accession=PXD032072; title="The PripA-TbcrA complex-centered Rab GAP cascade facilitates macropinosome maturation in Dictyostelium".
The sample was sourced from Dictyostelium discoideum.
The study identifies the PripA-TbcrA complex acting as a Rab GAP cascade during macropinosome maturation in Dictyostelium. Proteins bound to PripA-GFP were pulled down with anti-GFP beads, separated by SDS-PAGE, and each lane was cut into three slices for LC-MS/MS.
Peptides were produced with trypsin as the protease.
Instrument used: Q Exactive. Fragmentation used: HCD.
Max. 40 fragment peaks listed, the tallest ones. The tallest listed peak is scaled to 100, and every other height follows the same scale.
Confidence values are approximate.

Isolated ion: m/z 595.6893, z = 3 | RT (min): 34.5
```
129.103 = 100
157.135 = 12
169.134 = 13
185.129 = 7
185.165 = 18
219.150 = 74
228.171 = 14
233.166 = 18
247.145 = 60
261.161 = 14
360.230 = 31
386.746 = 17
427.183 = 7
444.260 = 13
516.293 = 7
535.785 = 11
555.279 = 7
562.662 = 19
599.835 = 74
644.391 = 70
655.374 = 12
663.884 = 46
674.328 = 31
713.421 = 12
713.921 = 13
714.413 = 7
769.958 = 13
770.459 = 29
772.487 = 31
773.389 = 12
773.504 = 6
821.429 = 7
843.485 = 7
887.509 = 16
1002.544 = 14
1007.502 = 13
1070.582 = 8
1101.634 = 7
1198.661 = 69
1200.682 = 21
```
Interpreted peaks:
644.391,y5+
772.487,y6+ +K
386.746,y6++
887.509,y7+ +D
444.260,y7++
1002.544,y8+ +D
1198.661,y10+ +PV
599.835,y10++
663.884,y11++ +K
713.421,y12++ +V
769.958,y13++ +L
843.485,y14++ +F
562.662,y14+++
247.145,b2+ +VF
360.230,b3+ +L
129.103,y1-H2O+
655.374,y11-NH3++
219.150,a2+
228.171,internal VK
233.166,internal FL-CO
261.161,internal FL
427.183,internal PVDD
555.279,internal PVDDK
713.921,y12++ iso1
Peptide matches:
1. VFLVKPVDDKPRPFK - 99%
Modified residues: none | Precursor error: +6.3 ppm | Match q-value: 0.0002 | Protein match: Large ribosomal subunit protein uL18 (rpl5, Q54XX3) | Residues: 129-143 | Protein's organism: Dictyostelium discoideum | Residues whose order the peaks leave open: P6-V7, P11-K15